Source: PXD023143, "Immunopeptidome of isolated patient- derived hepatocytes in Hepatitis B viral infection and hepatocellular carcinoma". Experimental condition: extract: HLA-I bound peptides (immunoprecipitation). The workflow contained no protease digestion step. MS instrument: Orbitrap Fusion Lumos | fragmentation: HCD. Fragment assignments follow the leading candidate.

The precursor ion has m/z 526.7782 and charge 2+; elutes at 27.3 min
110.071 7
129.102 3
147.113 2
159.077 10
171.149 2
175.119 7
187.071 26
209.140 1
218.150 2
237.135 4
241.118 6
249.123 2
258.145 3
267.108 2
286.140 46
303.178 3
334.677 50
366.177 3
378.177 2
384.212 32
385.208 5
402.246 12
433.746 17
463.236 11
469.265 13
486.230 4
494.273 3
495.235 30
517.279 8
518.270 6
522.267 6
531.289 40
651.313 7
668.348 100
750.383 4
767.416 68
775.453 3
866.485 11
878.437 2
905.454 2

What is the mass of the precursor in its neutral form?
1051.542 Da, from (m/z − 1.00728) × 2.

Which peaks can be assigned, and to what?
{"175.119": "y1", "303.178": "y2", "402.246": "y3", "531.289": "y4", "668.348": "y5", "334.677": "y5++", "767.416": "y6", "384.212": "y6++", "866.485": "y7", "433.746": "y7++", "469.265": "y8++", "187.071": "b2", "286.140": "b3", "385.208": "b4", "522.267": "b5", "651.313": "b6", "750.383": "b7", "878.437": "b8", "159.077": "a2", "258.145": "a3", "494.273": "a5", "518.270": "precursor-NH3++", "209.140": "internal VH-CO", "237.135": "internal VH", "267.108": "internal HE", "366.177": "internal VHE", "110.071": "Imm-H"}

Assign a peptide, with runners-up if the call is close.
DAVVHEVQR
Confidence: 0.99

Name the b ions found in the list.
b2, b3, b4, b5, b6, b7 and b8.

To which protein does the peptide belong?
Cytochrome P450 2C9 (CYP2C9, P11712), residues 349 to 357 (not unique: other genes encoding it, 1).

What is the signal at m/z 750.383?
The m/z 750.383 peak is b7, meaning the first 7 residues (DAVVHEV), charge 1+.

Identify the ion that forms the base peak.
The ion observed at m/z 668.348 is y5. It represents the last 5 residues (HEVQR), charge 1+.